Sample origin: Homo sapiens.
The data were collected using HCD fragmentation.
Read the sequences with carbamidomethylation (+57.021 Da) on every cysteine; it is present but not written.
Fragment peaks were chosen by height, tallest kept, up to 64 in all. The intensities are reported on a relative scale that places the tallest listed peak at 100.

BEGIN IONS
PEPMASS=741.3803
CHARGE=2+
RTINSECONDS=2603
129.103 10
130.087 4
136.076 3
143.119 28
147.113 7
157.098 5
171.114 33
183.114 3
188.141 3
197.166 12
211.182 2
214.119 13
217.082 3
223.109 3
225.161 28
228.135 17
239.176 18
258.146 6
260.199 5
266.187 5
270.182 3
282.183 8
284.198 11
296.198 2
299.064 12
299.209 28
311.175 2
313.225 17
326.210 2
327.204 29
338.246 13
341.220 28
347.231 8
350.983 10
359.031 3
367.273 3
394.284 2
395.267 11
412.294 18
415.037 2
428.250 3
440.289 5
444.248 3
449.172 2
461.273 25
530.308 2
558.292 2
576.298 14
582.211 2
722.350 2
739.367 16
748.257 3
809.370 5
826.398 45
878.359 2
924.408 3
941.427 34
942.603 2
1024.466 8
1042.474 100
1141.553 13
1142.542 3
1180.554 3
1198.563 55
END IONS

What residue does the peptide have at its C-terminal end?
K = lysine.

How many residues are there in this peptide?
Residues: 14.

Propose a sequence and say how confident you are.
GLIGVTDSYDNSLK (99%)

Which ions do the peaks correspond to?
y1-H2O+ 129.103
y1-NH3+ 130.087
imm(Y) 136.076
a2+ 143.119
y1+ 147.113
int GV 157.098
b2+ 171.114
int TD 217.082
int GVT 258.146
y2+ 260.199
b3-H2O+ 266.187
int IGV 270.182
b3+ 284.198
a4+ 313.225
b4+ 341.220
y3+ 347.231
a5+ 412.294
b5+ 440.289
y4-NH3+ 444.248
y4+ 461.273
y5-H2O+ 558.292
y5+ 576.298
y6+ 739.367
y7-NH3+ 809.370
y7+ 826.398
y8+ 941.427
y9-H2O+ 1024.466
y9+ 1042.474
y11-H2O+ 1180.554
y11+ 1198.563

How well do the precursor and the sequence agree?
Computed m/z 741.3777, giving +3.4 ppm error.

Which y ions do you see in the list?
y1, y2, y3, y4, y5, y6, y7, y8, y9 and y11.

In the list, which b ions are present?
b2, b3, b4 and b5.